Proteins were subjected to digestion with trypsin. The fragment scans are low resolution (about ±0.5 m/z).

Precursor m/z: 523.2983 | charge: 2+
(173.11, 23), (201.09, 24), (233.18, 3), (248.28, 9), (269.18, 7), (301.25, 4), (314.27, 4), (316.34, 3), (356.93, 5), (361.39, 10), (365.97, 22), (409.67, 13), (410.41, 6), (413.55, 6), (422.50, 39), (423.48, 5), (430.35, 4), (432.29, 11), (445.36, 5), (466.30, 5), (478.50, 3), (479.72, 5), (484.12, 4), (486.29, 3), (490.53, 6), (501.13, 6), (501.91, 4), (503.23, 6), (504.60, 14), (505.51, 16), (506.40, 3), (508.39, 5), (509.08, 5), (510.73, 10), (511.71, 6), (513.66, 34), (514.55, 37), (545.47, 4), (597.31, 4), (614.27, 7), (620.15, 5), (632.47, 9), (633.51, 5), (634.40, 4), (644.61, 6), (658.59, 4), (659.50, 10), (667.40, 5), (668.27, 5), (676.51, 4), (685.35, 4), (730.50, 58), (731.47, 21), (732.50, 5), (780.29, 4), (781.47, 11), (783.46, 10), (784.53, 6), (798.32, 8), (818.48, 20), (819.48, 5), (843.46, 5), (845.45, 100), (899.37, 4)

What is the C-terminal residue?
Residue: lysine (K).

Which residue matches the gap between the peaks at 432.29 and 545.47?
Between the peaks lies a gap of 113.18, matching leucine or isoleucine (L/I), for which the residue mass is 113.08.

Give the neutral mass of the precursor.
By the relation M = (m/z − 1.00728) × 2, M is 1044.582 Da.

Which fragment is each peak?
173.11 = a2 | 201.09 = b2 | 248.28 = y2 | 316.34 = b3 | 361.39 = y3 | 365.97 = y7(2+) | 432.29 = y4 | 484.12 = b5-NH3 | 501.13 = b5 | 514.55 = precursor-H2O(2+) | 545.47 = y5 | 597.31 = b6-NH3 | 614.27 = b6 | 659.50 = y6 | 667.40 = b7-H2O | 668.27 = b7-NH3 | 685.35 = b7 | 730.50 = y7 | 731.47 = y7+i | 781.47 = b8-NH3 | 798.32 = b8 | 845.45 = y8 | 899.37 = b9

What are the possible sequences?
SLDANIAITK - near certain

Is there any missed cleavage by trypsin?
No missed cleavages.